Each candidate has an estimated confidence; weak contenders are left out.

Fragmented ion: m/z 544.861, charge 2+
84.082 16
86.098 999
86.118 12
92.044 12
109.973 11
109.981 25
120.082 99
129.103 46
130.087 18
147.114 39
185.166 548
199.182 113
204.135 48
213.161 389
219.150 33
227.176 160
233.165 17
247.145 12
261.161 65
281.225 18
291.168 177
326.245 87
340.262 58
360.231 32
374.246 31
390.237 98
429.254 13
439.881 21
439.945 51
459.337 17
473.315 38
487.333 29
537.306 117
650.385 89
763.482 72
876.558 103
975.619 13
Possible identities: {"IVLLIFVSGK": 0.99}
Modified residues: none | Molecular formula: C54H93N11O12 | Theoretical neutral mass: 1087.7005 Da | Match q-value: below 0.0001 | Measured neutral mass: 1087.707 Da
Marked peaks: 84.082 is imm K-NH3, 86.098 is imm L/I, 120.082 is imm F, 129.103 is y1-H2O, 130.087 is y1-NH3, 147.114 is y1, 185.166 is a2, 199.182 is internal LL-CO, 204.135 is y2, 213.161 is b2, 219.150 is internal FV-CO, 227.176 is internal LL, 233.165 is internal IF-CO, 247.145 is internal FV, 261.161 is internal IF, 291.168 is y3, 326.245 is b3, 340.262 is internal LLI, 360.231 is internal IFV, 374.246 is internal LIF, 390.237 is y4, 473.315 is internal LIFV, 487.333 is internal LLIF, 537.306 is y5, 650.385 is y6, 763.482 is y7, 876.558 is y8, 975.619 is y9

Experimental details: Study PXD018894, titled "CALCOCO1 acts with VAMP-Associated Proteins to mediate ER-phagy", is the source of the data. Taxon: Homo sapiens. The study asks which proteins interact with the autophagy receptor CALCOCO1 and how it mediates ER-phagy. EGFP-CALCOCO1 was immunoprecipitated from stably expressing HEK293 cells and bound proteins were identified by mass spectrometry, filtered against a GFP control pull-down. Sample conditions: strain: Flp-In T-REx HEK293; material: cell lysate; genotype: stable expression of EGFP-CALCOCO1; treatment: bait: EGFP-CALCOCO1; extract: GFP immunoprecipitate. Digestion enzyme: trypsin. Mass spectrometer Q Exactive, fragmentation HCD.